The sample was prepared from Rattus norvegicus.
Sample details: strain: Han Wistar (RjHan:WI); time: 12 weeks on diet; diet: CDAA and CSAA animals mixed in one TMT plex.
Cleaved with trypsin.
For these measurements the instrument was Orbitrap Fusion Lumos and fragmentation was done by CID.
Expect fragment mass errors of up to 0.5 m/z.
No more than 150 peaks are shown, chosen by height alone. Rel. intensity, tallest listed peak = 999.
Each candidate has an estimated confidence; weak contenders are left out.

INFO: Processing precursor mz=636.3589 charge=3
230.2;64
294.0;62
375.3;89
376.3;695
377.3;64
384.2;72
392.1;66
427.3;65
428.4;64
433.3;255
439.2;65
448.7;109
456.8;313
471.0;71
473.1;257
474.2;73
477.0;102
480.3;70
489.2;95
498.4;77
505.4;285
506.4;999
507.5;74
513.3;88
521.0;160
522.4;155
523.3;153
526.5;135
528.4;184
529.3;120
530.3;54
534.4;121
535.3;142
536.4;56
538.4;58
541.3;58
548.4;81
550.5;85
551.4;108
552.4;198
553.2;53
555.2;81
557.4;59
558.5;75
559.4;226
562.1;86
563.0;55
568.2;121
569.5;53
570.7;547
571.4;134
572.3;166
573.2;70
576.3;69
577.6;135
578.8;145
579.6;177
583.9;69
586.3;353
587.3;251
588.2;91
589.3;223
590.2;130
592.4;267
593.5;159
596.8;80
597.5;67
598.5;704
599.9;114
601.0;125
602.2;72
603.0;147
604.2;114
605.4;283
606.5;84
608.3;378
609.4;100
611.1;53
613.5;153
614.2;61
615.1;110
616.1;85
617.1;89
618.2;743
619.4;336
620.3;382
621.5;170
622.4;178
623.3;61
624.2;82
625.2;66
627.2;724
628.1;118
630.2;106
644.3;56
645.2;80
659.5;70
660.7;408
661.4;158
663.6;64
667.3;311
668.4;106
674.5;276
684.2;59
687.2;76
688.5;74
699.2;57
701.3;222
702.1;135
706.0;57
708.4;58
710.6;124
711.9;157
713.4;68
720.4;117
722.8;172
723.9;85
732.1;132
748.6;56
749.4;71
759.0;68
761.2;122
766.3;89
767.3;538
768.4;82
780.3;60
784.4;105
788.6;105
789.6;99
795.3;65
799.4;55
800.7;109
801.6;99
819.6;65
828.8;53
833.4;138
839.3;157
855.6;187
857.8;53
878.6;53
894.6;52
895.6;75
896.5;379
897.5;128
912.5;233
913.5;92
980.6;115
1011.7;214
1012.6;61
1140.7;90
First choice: [+229.1629]-WLLAAAGVEFDEK[+229.1629]
Certainty: 0.99
Modified residues: a TMT 6/10/11-plex tag on the N-terminus and a TMT 6/10/11-plex tag on K13; Chemical formula: C84[13C]8H141N17[15N]2O24; Theoretical neutral mass: 1906.0606 Da; Error: -3.0 ppm; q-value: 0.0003; Precursor neutral mass: 1906.055 Da
Assigned peaks: y1 at 376.3 | y1 M+1 at 377.3 | b7 2+ at 456.8 | y2 at 505.4 | b8 2+ at 506.4 | b9 2+ at 570.7 | y3 at 620.3 | y3 M+1 at 621.5 | b4 at 713.4 | y4-H2O at 749.4 | y4 at 767.3 | y4 M+1 at 768.4 | b5 at 784.4 | b6 at 855.6 | y5 at 896.5 | y5 M+1 at 897.5 | b7 at 912.5 | b7 M+1 at 913.5 | b8 at 1011.7 | b8 M+1 at 1012.6 | b9 at 1140.7